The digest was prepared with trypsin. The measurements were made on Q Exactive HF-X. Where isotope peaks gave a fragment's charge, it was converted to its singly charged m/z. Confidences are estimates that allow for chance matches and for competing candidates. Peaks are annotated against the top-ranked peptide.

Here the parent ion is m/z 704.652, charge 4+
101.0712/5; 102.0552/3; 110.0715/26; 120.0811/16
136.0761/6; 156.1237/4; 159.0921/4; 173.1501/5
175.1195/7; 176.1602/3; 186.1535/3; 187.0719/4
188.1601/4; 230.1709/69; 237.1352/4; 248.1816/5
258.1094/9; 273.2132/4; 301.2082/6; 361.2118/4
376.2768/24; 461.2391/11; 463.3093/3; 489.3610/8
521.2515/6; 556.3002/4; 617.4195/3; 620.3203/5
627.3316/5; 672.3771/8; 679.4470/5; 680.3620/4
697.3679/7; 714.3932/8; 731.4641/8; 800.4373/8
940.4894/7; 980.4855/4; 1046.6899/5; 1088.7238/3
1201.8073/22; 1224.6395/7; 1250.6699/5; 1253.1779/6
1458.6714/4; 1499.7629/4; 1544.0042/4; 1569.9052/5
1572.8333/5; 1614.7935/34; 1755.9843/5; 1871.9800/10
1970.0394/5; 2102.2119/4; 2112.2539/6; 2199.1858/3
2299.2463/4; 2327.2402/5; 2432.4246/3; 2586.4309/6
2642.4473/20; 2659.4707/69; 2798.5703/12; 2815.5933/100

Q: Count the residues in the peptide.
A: 18 residues long.

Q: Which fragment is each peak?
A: {"y1 +K(+229.16)": 376.2768, "y2 +L": 489.3610, "y3 +Q": 617.4195, "y4 +N": 731.4641, "y5 +K(+229.16)": 1088.7238, "y6 +L": 1201.8073, "y14": 2102.2119, "b1 +(+229.16)-A": 301.2082, "b2 +C(+57.02)": 461.2391, "b4 +PR": 714.3932, "b6 +PE": 940.4894, "b9 +GLN": 1224.6395, "b11 +FQ": 1499.7629, "b12 +D": 1614.7935, "b15 +LK(+229.16)N": 2199.1858, "b16 +Q": 2327.2402, "b4-NH3": 697.3679, "b7-NH3": 980.4855, "a1": 273.2132, "a16": 2299.2463, "precursor": 2815.5933, "imm(Q)": 101.0712, "imm(E)": 102.0552, "imm(F)": 120.0811, "whole tag": 230.1709}

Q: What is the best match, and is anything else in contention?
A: (+229.16)-AC(+57.02)PRPEGLNFQDLK(+229.16)NQLK(+229.16)
Match confidence: very strong